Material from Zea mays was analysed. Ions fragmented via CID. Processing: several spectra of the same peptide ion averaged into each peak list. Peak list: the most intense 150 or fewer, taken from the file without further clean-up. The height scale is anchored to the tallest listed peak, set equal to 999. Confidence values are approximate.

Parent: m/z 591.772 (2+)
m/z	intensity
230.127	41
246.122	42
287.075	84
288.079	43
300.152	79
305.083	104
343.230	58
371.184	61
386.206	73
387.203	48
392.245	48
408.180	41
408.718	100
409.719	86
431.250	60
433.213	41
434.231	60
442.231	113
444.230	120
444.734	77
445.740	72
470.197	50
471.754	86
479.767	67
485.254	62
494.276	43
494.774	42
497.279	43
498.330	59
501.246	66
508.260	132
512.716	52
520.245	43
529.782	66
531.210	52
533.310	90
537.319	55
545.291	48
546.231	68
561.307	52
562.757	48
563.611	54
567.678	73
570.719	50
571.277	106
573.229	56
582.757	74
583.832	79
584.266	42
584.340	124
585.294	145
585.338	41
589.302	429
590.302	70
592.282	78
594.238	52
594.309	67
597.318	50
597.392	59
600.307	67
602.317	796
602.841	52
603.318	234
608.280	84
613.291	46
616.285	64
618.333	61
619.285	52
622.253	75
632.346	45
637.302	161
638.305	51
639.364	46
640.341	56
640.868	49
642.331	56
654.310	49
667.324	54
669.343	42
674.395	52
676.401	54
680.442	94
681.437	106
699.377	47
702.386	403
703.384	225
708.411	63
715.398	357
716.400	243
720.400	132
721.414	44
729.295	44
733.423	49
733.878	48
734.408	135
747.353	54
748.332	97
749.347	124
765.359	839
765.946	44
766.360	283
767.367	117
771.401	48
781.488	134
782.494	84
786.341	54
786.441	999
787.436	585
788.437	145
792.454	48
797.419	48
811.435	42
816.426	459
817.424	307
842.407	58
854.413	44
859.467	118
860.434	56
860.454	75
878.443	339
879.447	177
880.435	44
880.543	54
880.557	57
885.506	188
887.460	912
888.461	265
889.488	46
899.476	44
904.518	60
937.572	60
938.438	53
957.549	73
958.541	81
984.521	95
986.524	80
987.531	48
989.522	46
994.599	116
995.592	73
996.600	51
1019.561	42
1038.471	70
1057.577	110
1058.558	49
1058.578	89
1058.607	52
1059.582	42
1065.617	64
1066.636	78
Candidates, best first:
1. GSC(cam)IQEWFR - very strong
Modified residues: carbamidomethylation on C3; Cleavages seen: 5 of 8; Order taken from the database: G1-S2, W7-R9
Fragment annotation:
y5+ 765.359
y6+ 878.443
y5+ M+1 766.360
y6+ M+1 879.447
y4+ 637.302
y3+ 508.260
y5+ M+2 767.367
y5-NH3+ 748.332
b3-H2O+ 287.075
precursor-H2O++ 582.757
y7+ 1038.471
b5+ 546.231
y6-H2O+ 860.434
y5-H2O+ 747.353
y4-H2O+ 619.285
y4+ M+1 638.305